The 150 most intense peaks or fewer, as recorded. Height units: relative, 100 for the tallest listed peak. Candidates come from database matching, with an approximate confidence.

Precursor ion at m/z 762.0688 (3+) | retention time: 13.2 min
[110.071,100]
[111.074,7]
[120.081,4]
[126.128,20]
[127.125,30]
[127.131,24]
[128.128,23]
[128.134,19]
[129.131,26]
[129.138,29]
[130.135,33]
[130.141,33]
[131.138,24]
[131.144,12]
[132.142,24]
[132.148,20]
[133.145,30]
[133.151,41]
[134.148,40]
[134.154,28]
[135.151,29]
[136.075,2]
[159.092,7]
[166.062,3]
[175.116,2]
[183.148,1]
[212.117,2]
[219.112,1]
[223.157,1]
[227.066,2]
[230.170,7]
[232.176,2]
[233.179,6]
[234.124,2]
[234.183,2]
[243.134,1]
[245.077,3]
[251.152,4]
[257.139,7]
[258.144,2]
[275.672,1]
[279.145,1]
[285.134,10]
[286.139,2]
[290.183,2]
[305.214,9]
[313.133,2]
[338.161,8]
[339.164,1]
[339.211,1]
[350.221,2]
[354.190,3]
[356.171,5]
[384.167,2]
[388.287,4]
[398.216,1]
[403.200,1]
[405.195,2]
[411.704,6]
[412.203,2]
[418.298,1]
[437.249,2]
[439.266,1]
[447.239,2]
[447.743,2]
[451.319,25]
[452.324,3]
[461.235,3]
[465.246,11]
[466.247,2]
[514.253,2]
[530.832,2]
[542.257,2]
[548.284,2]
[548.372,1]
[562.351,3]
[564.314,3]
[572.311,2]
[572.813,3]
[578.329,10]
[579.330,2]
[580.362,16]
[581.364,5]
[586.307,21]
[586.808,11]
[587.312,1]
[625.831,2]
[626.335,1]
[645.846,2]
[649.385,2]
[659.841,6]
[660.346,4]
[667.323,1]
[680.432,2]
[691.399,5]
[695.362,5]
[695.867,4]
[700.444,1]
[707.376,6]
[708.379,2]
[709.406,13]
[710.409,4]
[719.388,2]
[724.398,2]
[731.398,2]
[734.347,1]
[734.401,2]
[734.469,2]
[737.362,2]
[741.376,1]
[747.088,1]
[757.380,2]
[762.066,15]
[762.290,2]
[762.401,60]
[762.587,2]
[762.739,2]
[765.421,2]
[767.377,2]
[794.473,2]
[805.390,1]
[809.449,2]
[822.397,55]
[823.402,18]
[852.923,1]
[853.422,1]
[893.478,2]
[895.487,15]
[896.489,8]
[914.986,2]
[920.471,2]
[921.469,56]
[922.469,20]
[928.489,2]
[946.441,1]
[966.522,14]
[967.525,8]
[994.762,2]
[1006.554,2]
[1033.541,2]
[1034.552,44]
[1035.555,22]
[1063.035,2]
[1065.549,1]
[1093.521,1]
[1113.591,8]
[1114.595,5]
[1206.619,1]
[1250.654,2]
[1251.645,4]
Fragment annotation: 451.319 y1, 580.362 y2, 709.406 y3, 895.487 y4, 966.522 y5, 1113.591 y6, 1250.654 y7, 625.831 y7^2+, 465.246 b1, 578.329 b2, 707.376 b3, 822.397 b4, 921.469 b5, 1034.552 b6, 586.307 b7^2+, 659.841 b8^2+, 695.362 b9^2+, 852.923 b11^2+, 562.351 y2-H2O, 691.399 y3-H2O, 437.249 a1, 893.478 a5, 1006.554 a6, 762.066 p^3+, 219.112 internal-FA, 223.157 internal-IH-CO, 227.066 internal-ED-H2O, 243.134 internal-IE, 245.077 internal-ED, 251.152 internal-IH, 257.139 internal-HF-CO, 285.134 internal-HF, 350.221 internal-VIH, 356.171 internal-HFA, 398.216 internal-IHF, 405.195 internal-FAW, 110.071 imm(H), 120.081 imm(F), 159.092 imm(W), 305.214 tag ion, 126.128 reporter, 127.125 reporter, 127.131 reporter, 128.128 reporter, 128.134 reporter, 129.131 reporter, 129.138 reporter, 130.135 reporter, 130.141 reporter, 131.138 reporter, 131.144 reporter, 132.142 reporter, 132.148 reporter, 133.145 reporter, 133.151 reporter, 134.148 reporter, 134.154 reporter, 135.151 reporter, 111.074 imm(H) 13C, 258.144 internal-HF-CO 13C, 286.139 internal-HF 13C, 452.324 y1 13C, 466.247 b1 13C, 579.330 b2 13C, 581.364 y2 13C, 586.808 b7^2+ 13C, 587.312 b7^2+ 13C2, 626.335 y7^2+ 13C, 660.346 b8^2+ 13C, 695.867 b9^2+ 13C, 708.379 b3 13C, 710.409 y3 13C, 823.402 b4 13C, 853.422 b11^2+ 13C, 896.489 y4 13C, 922.469 b5 13C, 967.525 y5 13C, 1035.555 b6 13C, 1114.595 y6 13C
Potential peptides:
  [TMTpro]-C[Carbamidomethyl]IEDVIHFAWEEK[TMTpro] | 99%
Chemical formula: C92[13C]14H160N20[15N]4O29S
Bond coverage: 12 of 12
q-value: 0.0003
Observed mass: 2283.185 Da
Order not fixed by the main ion series: none

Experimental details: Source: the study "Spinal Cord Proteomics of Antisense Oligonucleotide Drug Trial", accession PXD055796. Species sampled: Homo sapiens. Post-mortem spinal cord tissue from C9orf72 ALS patients treated with the antisense oligonucleotide BIIB078, untreated C9orf72 ALS cases and controls was profiled by global proteomics to assess target engagement and proteome changes. Samples were TMT-multiplexed in two batches, each fractionated offline by high-pH reversed-phase chromatography. Experimental condition: run type: fraction series; material: spinal cord tissue; extract: high-pH reversed-phase peptide fraction; fraction: 87. Proteolytic enzyme: trypsin. Tandem mass spectra were obtained on Orbitrap Astral by means of HCD fragmentation.